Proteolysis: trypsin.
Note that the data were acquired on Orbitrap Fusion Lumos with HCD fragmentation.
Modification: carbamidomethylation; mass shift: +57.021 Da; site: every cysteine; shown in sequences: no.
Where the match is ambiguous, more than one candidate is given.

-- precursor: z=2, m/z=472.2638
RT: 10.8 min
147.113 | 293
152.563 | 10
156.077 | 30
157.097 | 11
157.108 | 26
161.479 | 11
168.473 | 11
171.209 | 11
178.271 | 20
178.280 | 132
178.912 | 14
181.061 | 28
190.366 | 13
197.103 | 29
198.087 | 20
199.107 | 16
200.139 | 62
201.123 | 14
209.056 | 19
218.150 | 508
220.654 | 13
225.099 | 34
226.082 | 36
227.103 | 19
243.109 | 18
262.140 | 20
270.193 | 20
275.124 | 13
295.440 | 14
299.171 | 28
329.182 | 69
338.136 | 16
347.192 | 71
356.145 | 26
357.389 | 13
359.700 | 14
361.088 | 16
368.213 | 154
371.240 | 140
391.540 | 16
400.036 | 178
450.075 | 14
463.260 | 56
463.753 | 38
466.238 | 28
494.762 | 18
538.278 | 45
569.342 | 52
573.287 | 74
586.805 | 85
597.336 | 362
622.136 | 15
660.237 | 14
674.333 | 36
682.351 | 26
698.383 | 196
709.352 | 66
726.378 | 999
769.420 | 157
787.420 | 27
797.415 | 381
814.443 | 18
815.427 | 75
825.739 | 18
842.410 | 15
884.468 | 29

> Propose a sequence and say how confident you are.
RITPEEAK
Confidence: very high

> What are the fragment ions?
y1+ +K 147.113, y2+ +A 218.150, y3+ +E 347.192, y5+ +PE 573.287, y6+ +T 674.333, y7+ +I 787.420, b2+ +RI 270.193, b3+ +T 371.240, b5+ +PE 597.336, b5++ 299.171, b6+ +E 726.378, b7+ +A 797.415, y2-H2O+ 200.139, y2-NH3+ 201.123, y3-H2O+ 329.182, b6-NH3+ 709.352, a5+ 569.342, a6+ 698.383, a7+ 769.420, prec-H2O++ 463.260, prec-NH3++ 463.753, int TP 199.107, int PE 227.103, int PEE-H2O 338.136, int PEE 356.145